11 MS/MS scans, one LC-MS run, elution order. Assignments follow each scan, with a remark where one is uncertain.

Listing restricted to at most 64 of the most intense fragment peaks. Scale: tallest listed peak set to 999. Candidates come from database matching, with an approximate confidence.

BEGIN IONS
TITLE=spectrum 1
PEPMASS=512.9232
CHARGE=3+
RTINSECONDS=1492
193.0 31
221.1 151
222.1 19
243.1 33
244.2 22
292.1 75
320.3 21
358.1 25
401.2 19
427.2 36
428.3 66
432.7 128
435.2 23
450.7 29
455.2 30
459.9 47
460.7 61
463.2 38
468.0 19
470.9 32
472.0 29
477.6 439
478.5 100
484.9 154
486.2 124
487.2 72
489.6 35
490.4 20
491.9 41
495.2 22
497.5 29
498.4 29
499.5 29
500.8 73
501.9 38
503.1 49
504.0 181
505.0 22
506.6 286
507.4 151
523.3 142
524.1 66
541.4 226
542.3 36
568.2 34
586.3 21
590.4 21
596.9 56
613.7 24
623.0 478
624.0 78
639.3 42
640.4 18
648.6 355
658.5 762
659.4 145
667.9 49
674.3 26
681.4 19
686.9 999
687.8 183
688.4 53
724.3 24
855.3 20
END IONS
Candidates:
- YGAYILSEGSHNPK via the M+1 peak: 0.99
Formula: C69H102N18O22; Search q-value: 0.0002; Organism: Eubacterium limosum
Marked peaks: 686.9 (y13^2), 658.5 (y12^2), 623.0 (y11^2), 477.6 (b9^2), 506.6 (precursor-H2O^3), 541.4 (y10^2), 484.9 (y9^2), 221.1 (b2), 292.1 (b3), 428.3 (y8^2), 639.3 (y6), 568.2 (b5), 455.2 (b4), 358.1 (y3), 495.2 (y4), 681.4 (b6), 640.4 (y6 isotope)

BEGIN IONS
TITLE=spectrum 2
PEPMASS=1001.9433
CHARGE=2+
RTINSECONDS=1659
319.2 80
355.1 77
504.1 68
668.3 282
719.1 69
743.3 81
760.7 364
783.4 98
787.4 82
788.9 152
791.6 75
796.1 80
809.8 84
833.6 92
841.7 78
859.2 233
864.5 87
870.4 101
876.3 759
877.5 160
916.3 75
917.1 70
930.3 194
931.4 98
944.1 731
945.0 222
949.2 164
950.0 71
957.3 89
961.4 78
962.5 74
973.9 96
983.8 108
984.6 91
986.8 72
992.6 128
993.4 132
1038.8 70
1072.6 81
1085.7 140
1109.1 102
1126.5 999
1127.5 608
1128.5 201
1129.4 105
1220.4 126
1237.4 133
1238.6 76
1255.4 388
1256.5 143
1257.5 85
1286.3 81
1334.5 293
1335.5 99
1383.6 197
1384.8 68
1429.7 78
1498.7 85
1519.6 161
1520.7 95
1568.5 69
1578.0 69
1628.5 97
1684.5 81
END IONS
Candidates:
- DMQEDKEPVFDAYDTAK via the M+1 peak: 0.99
Formula: C86H128N20O33S; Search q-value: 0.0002
Marked peaks: 1126.5 (y10), 876.3 (b7), 944.1 (y16^2), 1127.5 (y10 isotope), 1255.4 (y11), 1334.5 (b11), 668.3 (y6), 859.2 (b7-NH3), 1383.6 (y12), 930.3 (y8), 1256.5 (y11 isotope), 1237.4 (y11-H2O), 993.4 (precursor-NH3^2), 992.6 (precursor-H2O^2), 1335.5 (b11 isotope), 931.4 (y8 isotope), 783.4 (y7), 1498.7 (y13), 319.2 (y3), 1238.6 (y11-H2O isotope), 1568.5 (b13), 504.1 (b4)

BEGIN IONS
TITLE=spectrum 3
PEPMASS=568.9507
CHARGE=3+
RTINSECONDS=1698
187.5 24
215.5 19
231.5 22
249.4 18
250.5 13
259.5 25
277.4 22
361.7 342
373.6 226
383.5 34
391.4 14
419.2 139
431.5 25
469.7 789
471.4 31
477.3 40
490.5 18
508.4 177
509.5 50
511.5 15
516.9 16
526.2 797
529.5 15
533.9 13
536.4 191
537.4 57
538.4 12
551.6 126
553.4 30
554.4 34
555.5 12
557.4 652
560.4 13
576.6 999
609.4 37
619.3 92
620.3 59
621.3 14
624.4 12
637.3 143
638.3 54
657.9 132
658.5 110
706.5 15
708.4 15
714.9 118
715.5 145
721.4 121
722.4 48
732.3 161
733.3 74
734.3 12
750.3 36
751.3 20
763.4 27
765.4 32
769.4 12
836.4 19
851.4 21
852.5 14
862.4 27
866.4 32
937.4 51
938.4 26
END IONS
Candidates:
- EFNYTITDPAGIHAR: 0.99
Formula: C76H113N21O24; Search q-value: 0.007
Marked peaks: 576.6 (y11^2 or b10^2), 526.2 (y10^2 or y14^3), 469.7 (y9^2), 361.7 (y7^2), 536.4 (y5-NH3 or b4-H2O), 637.3 (b5-H2O), 657.9 (y12^2), 721.4 (y7), 714.9 (y13^2), 937.4 (y9), 722.4 (y7 isotope), 750.3 (b6-H2O), 554.4 (b4), 553.4 (y5), 938.4 (y9 isotope), 851.4 (b7-H2O), 852.5 (b7-H2O isotope), 555.5 (b4 isotope)

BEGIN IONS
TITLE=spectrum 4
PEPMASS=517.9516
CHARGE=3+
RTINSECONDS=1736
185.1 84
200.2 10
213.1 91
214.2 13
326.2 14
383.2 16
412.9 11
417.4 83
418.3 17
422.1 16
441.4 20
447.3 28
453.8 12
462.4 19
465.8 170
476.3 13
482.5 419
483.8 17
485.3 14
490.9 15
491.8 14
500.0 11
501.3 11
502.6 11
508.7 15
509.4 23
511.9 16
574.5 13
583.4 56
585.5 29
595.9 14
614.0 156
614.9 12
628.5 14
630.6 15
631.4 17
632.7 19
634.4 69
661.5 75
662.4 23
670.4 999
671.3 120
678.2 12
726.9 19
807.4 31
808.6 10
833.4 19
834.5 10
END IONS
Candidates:
- VIIGTVN[+0.9840]GDLHDIGK: 0.60
- something unlisted: 0.40
Marked peaks: 670.4 (y13^2), 614.0 (y12^2), 213.1 (b2), 185.1 (a2), 661.5 (y13-H2O^2), 583.4 (b6), 585.5 (y11^2), 447.3 (y13^3)

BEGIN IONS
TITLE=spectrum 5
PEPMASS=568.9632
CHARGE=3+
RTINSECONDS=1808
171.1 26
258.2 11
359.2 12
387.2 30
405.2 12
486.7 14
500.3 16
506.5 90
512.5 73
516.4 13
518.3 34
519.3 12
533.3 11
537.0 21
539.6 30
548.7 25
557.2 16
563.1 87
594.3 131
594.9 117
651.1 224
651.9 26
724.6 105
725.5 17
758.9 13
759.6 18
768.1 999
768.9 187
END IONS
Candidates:
- AVSFIN[+0.9840]GYLQGHEIR: 0.75
- AVSFINGYLQ[+0.9840]GHEIR: 0.05
- something unlisted: 0.20
The site of the modification is ambiguous.
Marked peaks, assuming the first: 768.1 (y13^2), 651.1 (y11^2), 594.3 (y10^2 or y5-NH3), 724.6 (y12^2), 506.5 (y13-H2O^3), 563.1 (precursor-H2O^3), 512.5 (y13^3), 518.3 (b5), 387.2 (b4-H2O), 171.1 (b2), 537.0 (y9^2), 519.3 (b5 isotope)

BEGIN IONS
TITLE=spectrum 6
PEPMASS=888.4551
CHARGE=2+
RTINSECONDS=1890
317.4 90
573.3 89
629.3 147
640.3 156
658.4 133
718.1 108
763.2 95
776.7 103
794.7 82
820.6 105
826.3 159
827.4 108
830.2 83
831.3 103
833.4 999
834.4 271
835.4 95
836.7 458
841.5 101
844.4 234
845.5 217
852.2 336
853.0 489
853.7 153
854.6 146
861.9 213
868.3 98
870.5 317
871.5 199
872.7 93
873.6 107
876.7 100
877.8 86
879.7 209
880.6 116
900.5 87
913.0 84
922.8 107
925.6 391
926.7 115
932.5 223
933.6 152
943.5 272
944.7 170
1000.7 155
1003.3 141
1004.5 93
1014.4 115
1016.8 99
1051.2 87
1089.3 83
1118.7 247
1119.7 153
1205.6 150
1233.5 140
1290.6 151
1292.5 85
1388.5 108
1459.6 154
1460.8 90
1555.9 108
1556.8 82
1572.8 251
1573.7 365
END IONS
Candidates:
- SITDQLDAVGN[+0.9840]TTAAIGK: 0.85
- something unlisted: 0.15
Formula: C74H126N20O30; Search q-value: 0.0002
Marked peaks: 833.4 (y9), 925.6 (b9-H2O), 943.5 (b9), 834.4 (y9 isotope), 1572.8 (b16), 1118.7 (y12), 844.4 (b8), 932.5 (y10), 879.7 (precursor-H2O^2), 826.3 (b8-H2O), 640.3 (b6-H2O), 1459.6 (b15), 1119.7 (y12 isotope), 933.6 (y10 isotope), 658.4 (b6), 926.7 (b9-H2O isotope), 1388.5 (b14), 1555.9 (b16-NH3), 776.7 (y8), 317.4 (y3), 1556.8 (b16-NH3 isotope)

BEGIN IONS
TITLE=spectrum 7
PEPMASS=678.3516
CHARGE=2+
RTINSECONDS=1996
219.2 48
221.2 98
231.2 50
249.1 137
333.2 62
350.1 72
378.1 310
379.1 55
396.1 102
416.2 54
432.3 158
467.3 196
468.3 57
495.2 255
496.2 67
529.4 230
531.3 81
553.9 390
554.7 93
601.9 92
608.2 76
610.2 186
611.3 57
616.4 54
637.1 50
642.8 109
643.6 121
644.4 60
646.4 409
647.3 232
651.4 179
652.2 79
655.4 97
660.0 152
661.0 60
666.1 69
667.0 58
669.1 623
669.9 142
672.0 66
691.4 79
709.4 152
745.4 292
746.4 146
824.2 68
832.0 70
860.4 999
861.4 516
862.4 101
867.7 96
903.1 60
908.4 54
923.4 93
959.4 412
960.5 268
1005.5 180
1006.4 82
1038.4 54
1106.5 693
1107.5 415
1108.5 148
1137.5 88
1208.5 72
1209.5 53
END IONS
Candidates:
- FTFVDVDVDVAK via the M+1 peak: 0.99
Formula: C63H95N13O20; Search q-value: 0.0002
Marked peaks: 860.4 (y8), 1106.5 (y10), 669.1 (precursor-H2O^2), 861.4 (y8 isotope), 1107.5 (y10 isotope), 959.4 (y9), 646.4 (y6), 553.9 (y10^2), 378.1 (b3-H2O), 745.4 (y7), 960.5 (y9 isotope), 495.2 (b4), 467.3 (a4), 610.2 (b5), 432.3 (y4), 709.4 (b6), 746.4 (y7 isotope), 249.1 (b2), 396.1 (b3), 221.2 (a2), 923.4 (b8), 1137.5 (b10), 531.3 (y5), 691.4 (b6-H2O), 1208.5 (b11), 824.2 (b7), 496.2 (b4 isotope), 611.3 (b5 isotope), 379.1 (b3-H2O isotope), 1038.4 (b9), 1209.5 (b11 isotope), 231.2 (b2-H2O)

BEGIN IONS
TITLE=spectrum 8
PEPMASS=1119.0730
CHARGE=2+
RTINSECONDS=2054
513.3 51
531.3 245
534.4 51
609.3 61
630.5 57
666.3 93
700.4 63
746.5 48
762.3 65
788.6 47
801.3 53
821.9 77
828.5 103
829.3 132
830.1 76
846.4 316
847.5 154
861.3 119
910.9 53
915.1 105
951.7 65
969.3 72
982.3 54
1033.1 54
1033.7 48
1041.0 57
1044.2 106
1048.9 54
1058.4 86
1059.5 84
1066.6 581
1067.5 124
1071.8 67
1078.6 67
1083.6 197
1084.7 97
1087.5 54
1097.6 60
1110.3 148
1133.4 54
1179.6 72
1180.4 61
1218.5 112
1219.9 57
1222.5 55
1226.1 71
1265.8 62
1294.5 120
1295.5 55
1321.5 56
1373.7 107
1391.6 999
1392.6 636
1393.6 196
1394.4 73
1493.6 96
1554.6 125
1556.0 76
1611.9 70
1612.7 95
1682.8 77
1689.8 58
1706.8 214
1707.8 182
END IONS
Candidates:
- QLLAEAGYPN[+0.9840]GYTIDVPLSSK: 0.85
- something unlisted: 0.15
Formula: C101H157N23O34; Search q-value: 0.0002; Organism: Eubacterium limosum
Marked peaks: 1391.6 (y13), 1392.6 (y13 isotope), 846.4 (b8), 531.3 (y5), 1706.8 (b16), 1707.8 (b16 isotope), 847.5 (b8 isotope), 1110.3 (precursor-H2O^2), 829.3 (b8-NH3), 1554.6 (y14), 1294.5 (y12), 1373.7 (y13-H2O), 828.5 (b8-H2O), 666.3 (b7-NH3), 1058.4 (b10), 1682.8 (y16), 830.1 (b8-NH3 isotope), 1179.6 (y11), 1611.9 (y15), 1180.4 (y11 isotope), 609.3 (b6-NH3), 1097.6 (b11-H2O), 1689.8 (b16-NH3), 630.5 (y6), 1295.5 (y12 isotope), 1087.5 (a11), 513.3 (y5-H2O)

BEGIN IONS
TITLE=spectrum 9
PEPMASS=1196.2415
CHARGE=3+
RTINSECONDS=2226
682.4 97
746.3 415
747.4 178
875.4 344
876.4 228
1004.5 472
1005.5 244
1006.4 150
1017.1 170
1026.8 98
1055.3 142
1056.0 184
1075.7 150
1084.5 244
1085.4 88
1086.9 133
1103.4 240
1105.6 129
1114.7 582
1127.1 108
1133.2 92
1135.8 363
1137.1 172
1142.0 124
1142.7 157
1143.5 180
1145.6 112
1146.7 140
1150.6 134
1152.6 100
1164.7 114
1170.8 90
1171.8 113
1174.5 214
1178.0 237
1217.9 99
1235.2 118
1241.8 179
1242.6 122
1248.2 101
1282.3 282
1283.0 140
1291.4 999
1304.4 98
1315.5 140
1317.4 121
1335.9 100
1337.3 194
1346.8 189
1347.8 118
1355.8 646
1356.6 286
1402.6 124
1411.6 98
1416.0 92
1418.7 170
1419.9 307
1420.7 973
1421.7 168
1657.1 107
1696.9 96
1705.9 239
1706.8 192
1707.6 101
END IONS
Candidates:
- LTDAESVHLADYPAVNEDLIDEAVEEPM[+15.9949]DLVR via the M+2 peak: 0.85
- something unlisted: 0.15
Formula: C154H242N38O58S; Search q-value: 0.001; Organism: Eubacterium limosum
Marked peaks: 1291.4 (b24^2), 1355.8 (b25^2), 1004.5 (y8), 746.3 (y6), 1135.8 (y20^2), 875.4 (y7), 1419.9 (b26^2), 1005.5 (y8 isotope), 1084.5 (b20^2), 1103.4 (y9), 1705.9 (b31^2), 876.4 (y7 isotope), 1174.5 (y10), 1241.8 (b23^2), 747.4 (y6 isotope), 1418.7 (y12), 1315.5 (b12), 1086.9 (y19^2), 1142.0 (b21^2), 1152.6 (b11), 1696.9 (b31-H2O^2 or b16)

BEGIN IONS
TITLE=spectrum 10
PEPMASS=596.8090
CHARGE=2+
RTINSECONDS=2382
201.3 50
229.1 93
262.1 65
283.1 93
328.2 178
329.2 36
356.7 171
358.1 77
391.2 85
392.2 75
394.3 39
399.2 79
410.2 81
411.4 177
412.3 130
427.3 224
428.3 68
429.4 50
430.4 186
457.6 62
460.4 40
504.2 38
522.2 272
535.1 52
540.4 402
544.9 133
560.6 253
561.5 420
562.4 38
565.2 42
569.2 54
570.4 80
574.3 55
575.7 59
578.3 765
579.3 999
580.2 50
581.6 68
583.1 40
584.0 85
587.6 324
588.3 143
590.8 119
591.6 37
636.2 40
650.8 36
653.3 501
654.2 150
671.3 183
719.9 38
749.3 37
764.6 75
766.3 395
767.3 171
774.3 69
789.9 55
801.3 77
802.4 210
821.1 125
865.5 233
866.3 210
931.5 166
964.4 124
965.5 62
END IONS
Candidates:
- N[+0.9840]LVVLMMESR: 0.95
Formula: C50H89N13O16S2; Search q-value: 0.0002
Marked peaks: 653.3 (y5), 540.4 (b5), 766.3 (y6), 587.6 (precursor-H2O^2), 522.2 (y4), 865.5 (y7), 427.3 (b4), 802.4 (b7), 671.3 (b6), 328.2 (b3), 767.3 (y6 isotope), 931.5 (b8), 654.2 (y5 isotope), 964.4 (y8), 229.1 (b2), 391.2 (y3), 410.2 (b4-NH3), 399.2 (a4), 428.3 (b4 isotope), 262.1 (y2), 965.5 (y8 isotope), 636.2 (y5-NH3), 504.2 (y4-H2O), 749.3 (y6-NH3)

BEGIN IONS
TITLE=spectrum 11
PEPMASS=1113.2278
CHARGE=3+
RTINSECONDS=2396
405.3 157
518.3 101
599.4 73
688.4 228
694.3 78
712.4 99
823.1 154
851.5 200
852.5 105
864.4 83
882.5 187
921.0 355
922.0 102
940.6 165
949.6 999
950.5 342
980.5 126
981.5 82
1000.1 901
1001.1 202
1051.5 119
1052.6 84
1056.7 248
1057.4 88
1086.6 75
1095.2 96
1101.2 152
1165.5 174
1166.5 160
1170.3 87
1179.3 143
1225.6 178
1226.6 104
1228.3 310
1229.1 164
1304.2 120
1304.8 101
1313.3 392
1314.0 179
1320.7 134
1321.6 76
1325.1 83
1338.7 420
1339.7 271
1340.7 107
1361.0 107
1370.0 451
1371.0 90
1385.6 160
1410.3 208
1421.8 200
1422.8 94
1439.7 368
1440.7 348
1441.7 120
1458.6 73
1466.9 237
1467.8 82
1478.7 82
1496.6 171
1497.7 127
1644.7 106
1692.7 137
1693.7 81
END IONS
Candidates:
- AAGAQTVLGLDDLLTGPVDGSGYNAEYGLLGSNK via the M+1 peak: 0.99
Formula: C145H230N38O52; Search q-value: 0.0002
Marked peaks: 949.6 (y19^2), 1000.1 (y20^2), 1370.0 (y27^2), 1338.7 (b14), 1313.3 (y26^2), 1439.7 (b15), 921.0 (y18^2), 1440.7 (b15 isotope), 1228.3 (y24^2), 1339.7 (b14 isotope), 1056.7 (y21^2), 1466.9 (b30^2), 688.4 (y7), 1410.3 (b29^2 or y28-H2O^2), 851.5 (y8), 1421.8 (b15-H2O), 882.5 (b10), 1225.6 (b13), 1165.5 (y11), 1385.6 (y13), 1166.5 (y11 isotope), 405.3 (y4), 823.1 (y16^2), 1179.3 (b25^2), 1320.7 (b14-H2O), 980.5 (y9), 1304.2 (y26-H2O^2), 1051.5 (y10), 1644.7 (y16), 852.5 (y8 isotope), 1226.6 (b13 isotope), 518.3 (y5), 712.4 (b8), 1422.8 (b15-H2O isotope), 1052.6 (y10 isotope), 1325.1 (b27^2), 1478.7 (b16-H2O), 981.5 (y9 isotope), 694.3 (b8-H2O), 1086.6 (b23^2), 599.4 (b7)

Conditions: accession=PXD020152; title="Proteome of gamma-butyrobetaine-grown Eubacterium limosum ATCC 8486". Sample source (organism): Eubacterium limosum. Conditions of this sample: strain: ATCC 8486; genome: CP019962.1; material: cells; treatment: gamma-butyrobetaine as growth substrate; dose: 50 mM; medium: defined anaerobic low salt medium. The enzyme used for digestion was trypsin. Run on Orbitrap Fusion. Fragment tolerance: 0.5 m/z.